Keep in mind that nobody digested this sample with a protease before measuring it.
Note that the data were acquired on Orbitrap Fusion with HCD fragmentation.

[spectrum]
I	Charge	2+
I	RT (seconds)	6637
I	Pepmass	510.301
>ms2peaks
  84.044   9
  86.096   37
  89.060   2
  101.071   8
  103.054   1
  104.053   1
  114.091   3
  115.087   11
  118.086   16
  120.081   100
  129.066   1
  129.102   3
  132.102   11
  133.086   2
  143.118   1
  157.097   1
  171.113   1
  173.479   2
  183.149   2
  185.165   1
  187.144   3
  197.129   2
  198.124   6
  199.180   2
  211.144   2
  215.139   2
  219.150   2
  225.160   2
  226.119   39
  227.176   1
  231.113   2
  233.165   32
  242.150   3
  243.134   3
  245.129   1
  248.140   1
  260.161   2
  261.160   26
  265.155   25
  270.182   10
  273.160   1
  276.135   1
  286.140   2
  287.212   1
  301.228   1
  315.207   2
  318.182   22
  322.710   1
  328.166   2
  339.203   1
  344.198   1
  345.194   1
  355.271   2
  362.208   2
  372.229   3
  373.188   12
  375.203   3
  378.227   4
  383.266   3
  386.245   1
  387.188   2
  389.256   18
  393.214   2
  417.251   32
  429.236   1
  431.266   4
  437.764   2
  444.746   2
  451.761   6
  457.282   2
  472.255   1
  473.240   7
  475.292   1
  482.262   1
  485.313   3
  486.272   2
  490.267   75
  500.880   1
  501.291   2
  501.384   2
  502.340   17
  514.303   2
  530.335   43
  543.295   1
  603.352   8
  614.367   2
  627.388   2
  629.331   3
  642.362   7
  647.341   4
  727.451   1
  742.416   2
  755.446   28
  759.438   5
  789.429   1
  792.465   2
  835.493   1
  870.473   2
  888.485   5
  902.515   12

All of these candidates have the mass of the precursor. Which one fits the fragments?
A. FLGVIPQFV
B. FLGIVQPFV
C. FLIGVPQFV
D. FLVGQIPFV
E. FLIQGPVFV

Candidate A: FLGVIPQFV. Matching b and y ions: 13 for A, 11 for B, 11 for C, 10 for D and 6 for E.

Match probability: 99%
Fragment annotation: 118.086 -> y(1), 265.155 -> y(2), 393.214 -> y(3), 490.267 -> y(4), 603.352 -> y(5), 759.438 -> y(7), 261.160 -> b(2), 318.182 -> b(3), 417.251 -> b(4), 530.335 -> b(5), 627.388 -> b(6), 755.446 -> b(7), 902.515 -> b(8), 375.203 -> y(3)-H2O, 472.255 -> y(4)-H2O, 473.240 -> y(4)-NH3, 742.416 -> y(7)-NH3, 233.165 -> a(2), 389.256 -> a(4), 502.340 -> a(5), 727.451 -> a(7), 501.291 -> prec-H2O^2+, 129.102 -> internal GV-CO, 143.118 -> internal LG-CO, 157.097 -> internal GV, 171.113 -> internal LG, 183.149 -> internal IP-CO, 198.124 -> internal PQ-CO, 211.144 -> internal IP, 226.119 -> internal PQ, 248.140 -> internal QF-CO, 270.182 -> internal LGV, 276.135 -> internal QF, 339.203 -> internal IPQ, 373.188 -> internal PQF, 383.266 -> internal LGVI, 486.272 -> internal IPQF, 84.044 -> imm(Q-NH3), 86.096 -> imm(L/I), 101.071 -> imm(Q), 120.081 -> imm(F)